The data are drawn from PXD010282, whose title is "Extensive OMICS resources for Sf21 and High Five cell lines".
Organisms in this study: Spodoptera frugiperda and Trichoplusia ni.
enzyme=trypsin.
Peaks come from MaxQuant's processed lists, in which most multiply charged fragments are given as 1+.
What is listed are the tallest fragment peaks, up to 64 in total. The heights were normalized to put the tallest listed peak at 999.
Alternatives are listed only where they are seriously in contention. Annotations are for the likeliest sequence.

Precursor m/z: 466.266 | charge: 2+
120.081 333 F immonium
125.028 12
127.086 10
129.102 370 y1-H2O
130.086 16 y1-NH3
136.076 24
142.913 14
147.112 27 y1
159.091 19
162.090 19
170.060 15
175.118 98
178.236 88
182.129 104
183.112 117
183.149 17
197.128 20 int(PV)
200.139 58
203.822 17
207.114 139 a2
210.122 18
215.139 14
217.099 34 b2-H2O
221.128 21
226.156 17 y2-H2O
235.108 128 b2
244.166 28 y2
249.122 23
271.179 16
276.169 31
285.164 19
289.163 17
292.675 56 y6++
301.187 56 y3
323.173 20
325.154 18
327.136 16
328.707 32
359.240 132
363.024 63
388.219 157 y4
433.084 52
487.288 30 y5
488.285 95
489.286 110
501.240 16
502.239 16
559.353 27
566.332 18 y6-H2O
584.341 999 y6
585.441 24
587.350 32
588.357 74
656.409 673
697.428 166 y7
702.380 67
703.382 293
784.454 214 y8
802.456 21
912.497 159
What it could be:
- FSIPVSGPK 0.99
Modified residues: none | Intensity explained: 51% | Cleavages seen: 8 of 8 | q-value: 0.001 | Protein: Uncharacterized protein LOC113493005 (LOC113493005, A0A7E5VE35) | Location: 83-91 | Protein's organism: Trichoplusia ni | Precursor neutral mass: 930.517 Da